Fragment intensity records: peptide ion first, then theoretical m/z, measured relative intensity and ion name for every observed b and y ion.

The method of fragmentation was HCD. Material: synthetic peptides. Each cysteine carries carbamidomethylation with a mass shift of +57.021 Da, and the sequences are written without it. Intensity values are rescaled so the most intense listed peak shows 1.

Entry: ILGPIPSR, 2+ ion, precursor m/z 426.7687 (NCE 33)
175.119 / 0.122 (y1)
227.175 / 0.106 (b2)
284.197 / 0.017 (b3)
285.174 / 0.051 (y5^2)
313.685 / 0.009 (y6^2)
359.204 / 0.391 (y3)
472.288 / 0.039 (y4)
569.341 / 0.131 (y5)
626.362 / 1.000 (y6)
739.446 / 0.207 (y7)

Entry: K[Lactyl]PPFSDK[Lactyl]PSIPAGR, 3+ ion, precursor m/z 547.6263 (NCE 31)
175.119 / 0.379 (y1)
200.619 / 0.200 (y4^2)
232.140 / 0.135 (y2)
257.161 / 0.028 (y5^2)
298.176 / 0.234 (b2)
303.178 / 0.060 (y3)
315.168 / 0.005 (b5^2)
349.203 / 0.346 (y7^2)
372.682 / 0.010 (b6^2)
395.229 / 0.036 (b3)
400.230 / 1.000 (y4)
472.740 / 0.091 (b7^2)
513.314 / 0.085 (y5)
521.266 / 0.079 (b8^2)
542.297 / 0.186 (b4)
564.782 / 0.017 (b9^2)
600.346 / 0.193 (y6)
629.329 / 0.052 (b5)
672.351 / 0.070 (y12^2)
697.399 / 0.949 (y7)
705.369 / 0.044 (b12^2)
720.878 / 0.011 (y13^2)
744.356 / 0.193 (b6)
897.515 / 0.013 (y8)
944.472 / 0.262 (b7)
1128.557 / 0.027 (b9)
1241.641 / 0.019 (b10)

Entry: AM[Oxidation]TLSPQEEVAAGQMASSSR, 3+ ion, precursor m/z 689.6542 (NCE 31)
175.119 / 0.355 (y1)
219.080 / 0.242 (b2)
262.151 / 0.114 (y2)
319.650 / 0.013 (y6^2)
320.127 / 0.136 (b3)
349.183 / 0.127 (y3)
383.679 / 0.006 (y7^2)
412.190 / 0.026 (y8^2)
433.212 / 0.182 (b4)
436.215 / 0.491 (y4)
447.709 / 0.029 (y9^2)
507.252 / 0.505 (y5)
520.244 / 0.218 (b5)
532.761 / 0.013 (y11^2)
638.293 / 0.574 (y6)
725.833 / 0.010 (y14^2)
745.355 / 0.084 (b7)
766.351 / 0.224 (y7)
774.360 / 0.117 (y15^2)
823.373 / 1.000 (y8)
874.398 / 0.179 (b8)
894.410 / 0.530 (y9)
965.447 / 0.674 (y10)
1003.440 / 0.236 (b9)
1064.515 / 0.129 (y11)
1102.509 / 0.048 (b10)
1173.546 / 0.058 (b11)
1193.558 / 0.068 (y12)
1244.583 / 0.029 (b12)
1322.600 / 0.060 (y13)
1547.712 / 0.005 (y15)

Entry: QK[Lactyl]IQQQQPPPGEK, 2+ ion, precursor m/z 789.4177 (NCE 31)
147.113 / 0.068 (y1)
276.155 / 0.023 (y2)
329.182 / 0.114 (b2)
333.177 / 0.019 (y3)
430.230 / 0.060 (y4)
442.266 / 0.029 (b3)
527.282 / 0.110 (y5)
570.325 / 0.023 (b4)
624.335 / 0.275 (y6)
625.330 / 0.080 (y11^2)
725.388 / 1.000 (y12^2)
826.442 / 0.006 (b6)
880.452 / 0.011 (y8)
954.500 / 0.004 (b7)
1008.511 / 0.011 (y9)
1136.569 / 0.042 (y10)
1148.606 / 0.004 (b9)
1249.654 / 0.018 (y11)